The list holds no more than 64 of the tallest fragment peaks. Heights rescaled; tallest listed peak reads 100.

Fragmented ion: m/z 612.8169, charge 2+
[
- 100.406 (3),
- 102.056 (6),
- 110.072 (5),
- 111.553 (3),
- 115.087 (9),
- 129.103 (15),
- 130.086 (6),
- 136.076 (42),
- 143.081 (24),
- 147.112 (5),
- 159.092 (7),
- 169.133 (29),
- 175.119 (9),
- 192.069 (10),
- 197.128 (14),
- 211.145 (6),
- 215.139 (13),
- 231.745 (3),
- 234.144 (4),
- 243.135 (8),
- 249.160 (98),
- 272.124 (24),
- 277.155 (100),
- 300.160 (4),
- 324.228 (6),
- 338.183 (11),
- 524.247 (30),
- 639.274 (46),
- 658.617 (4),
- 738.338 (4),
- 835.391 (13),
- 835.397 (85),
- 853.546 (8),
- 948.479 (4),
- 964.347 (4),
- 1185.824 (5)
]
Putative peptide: YLIPVN(deam)GEYR
How sure: near certain
Modified residues: deamidation on N6 | Elemental formula: C57H85N13O17 | Precursor error: +0.5 ppm | Matched intensity: 77% | Cleavages seen: 7 of 9 | Species: Bacillus subtilis | Neutral mass: 1223.619 Da
Matched peaks: imm(E) at 102.056, imm(Y) at 136.076, internal PV-CO at 169.133, y1 at 175.119, internal PV at 197.128, internal IP at 211.145, a2 at 249.160, internal VN(deam)G at 272.124, b2 at 277.155, internal LIP at 324.228, y2 at 338.183, y4 at 524.247, y5 at 639.274, y6 at 738.338, y7 at 835.397, y8 at 948.479

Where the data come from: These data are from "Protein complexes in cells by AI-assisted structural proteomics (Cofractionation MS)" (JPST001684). Biological source: Bacillus subtilis subsp. subtilis str. 168. B. subtilis 168 cells crosslinked in cell with DSSO or untreated, lysed, native size-exclusion co-fractionation, trypsin digestion, C18 cleanup; label-free LC-MS/MS on Q Exactive HF with Ultimate 3000, 90 min gradient; MaxQuant peak lists. Sample conditions: strain: 168. Proteolytic enzyme: trypsin.